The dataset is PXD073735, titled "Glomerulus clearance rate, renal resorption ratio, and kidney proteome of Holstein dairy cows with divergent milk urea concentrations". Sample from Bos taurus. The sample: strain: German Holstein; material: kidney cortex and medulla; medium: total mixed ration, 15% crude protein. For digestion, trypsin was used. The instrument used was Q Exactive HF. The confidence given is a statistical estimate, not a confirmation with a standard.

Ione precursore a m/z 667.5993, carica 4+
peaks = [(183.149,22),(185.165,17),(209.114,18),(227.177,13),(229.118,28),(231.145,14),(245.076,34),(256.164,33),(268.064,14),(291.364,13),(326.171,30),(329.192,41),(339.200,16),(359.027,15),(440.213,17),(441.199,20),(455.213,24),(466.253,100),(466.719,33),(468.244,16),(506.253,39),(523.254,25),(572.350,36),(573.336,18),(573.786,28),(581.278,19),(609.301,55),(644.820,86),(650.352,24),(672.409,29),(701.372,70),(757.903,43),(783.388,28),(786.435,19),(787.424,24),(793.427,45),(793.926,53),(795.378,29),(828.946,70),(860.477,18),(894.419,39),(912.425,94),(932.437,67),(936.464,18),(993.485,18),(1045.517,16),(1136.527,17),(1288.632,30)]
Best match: QTLDPLDEVAALIAATIHDVDHPGR
ID confidence: 99%
PTMs: none
Chemical formula: C116H187N33O39
Error: +0.6 ppm
Intensity explained: 78%
Protein match: Phosphodiesterase (PDE8A, A0A3Q1M3R2)
Taxon: Bos taurus
Observed mass: 2666.368 Da
Stretches of unproven order: Q1-D7, D19-V20, P23-R25
Assigned peaks:
mz,ion
227.177,int LI
229.118,int LD
245.076,int DE
256.164,int AAL
326.171,b3-NH3
329.192,y3
440.213,b4-H2O
441.199,b4-NH3
455.213,int PLDE
466.253,y4
466.719,y8²⁺
523.254,y9²⁺
573.786,y10²⁺
581.278,y5
609.301,y11²⁺
644.820,y12²⁺
650.352,b6-H2O
701.372,y13²⁺
757.903,y14²⁺
783.388,b7
793.427,y15²⁺
793.926,y15²⁺ M+1
795.378,y7
828.946,y16²⁺
894.419,b8-H2O
912.425,b8
932.437,y8
993.485,b9-H2O
1045.517,y9
1136.527,b11-NH3
1288.632,y12